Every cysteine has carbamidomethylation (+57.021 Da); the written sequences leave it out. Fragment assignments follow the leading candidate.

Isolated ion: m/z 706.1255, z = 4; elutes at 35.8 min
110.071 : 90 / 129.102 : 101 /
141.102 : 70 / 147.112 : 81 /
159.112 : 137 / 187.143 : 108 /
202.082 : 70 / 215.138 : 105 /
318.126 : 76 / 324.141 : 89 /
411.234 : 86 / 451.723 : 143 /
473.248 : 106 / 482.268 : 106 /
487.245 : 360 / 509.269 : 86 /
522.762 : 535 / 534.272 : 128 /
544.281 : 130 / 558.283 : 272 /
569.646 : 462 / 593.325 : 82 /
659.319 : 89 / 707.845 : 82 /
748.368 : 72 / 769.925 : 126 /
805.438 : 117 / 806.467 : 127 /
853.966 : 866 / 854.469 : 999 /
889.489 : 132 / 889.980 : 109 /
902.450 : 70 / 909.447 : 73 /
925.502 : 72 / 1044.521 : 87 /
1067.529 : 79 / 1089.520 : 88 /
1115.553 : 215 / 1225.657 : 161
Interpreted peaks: 147.112 -> y_1; 806.467 -> y_8; 1225.657 -> y_12; 769.925 -> y_16^2+; 805.438 -> y_17^2+; 853.966 -> y_18^2+; 569.646 -> y_18^3+; 889.489 -> y_19^2+; 593.325 -> y_19^3+; 902.450 -> b_9; 451.723 -> b_9^2+; 487.245 -> b_10^2+; 1044.521 -> b_11; 522.762 -> b_11^2+; 1115.553 -> b_12; 558.283 -> b_12^2+; 509.269 -> b_17^3+; 129.102 -> y_1-H2O; 215.138 -> y_4-NH3^2+; 659.319 -> b_6-H2O; 411.234 -> int. GPKQ; 482.268 -> int. PAGGKA; 110.071 -> Imm-H; 854.469 -> y_18^2+ isotope
Putative peptide: (+42.01)-SHGPKQPGAAAAPAGGKAPGQHGGFVVTVK
Reliability: 0.90
Chemical formula: C125H197N39O36
Calculated monoisotopic mass: 2820.4783 Da
Intensity explained: 79%
Protein match: SWI/SNF-related matrix-associated actin-dependent regulator of chromatin subfamily E member 1-related (HMG20B, Q9P0W2)
Protein's organism: Homo sapiens
Order taken from the database: S1-A9, G15-K17, P19-H22, G23-V29

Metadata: The origin of the sample is Homo sapiens. The sample: extract: whole proteome; method: triplex SILAC (light/medium/heavy), basic reversed-phase fractionation, Q Exactive; silac mix: light lenalidomide 1 uM, medium lenalidomide 10 uM, heavy DMSO; fraction: 12. Protein cleavage by trypsin. Ion dissociation was performed by HCD.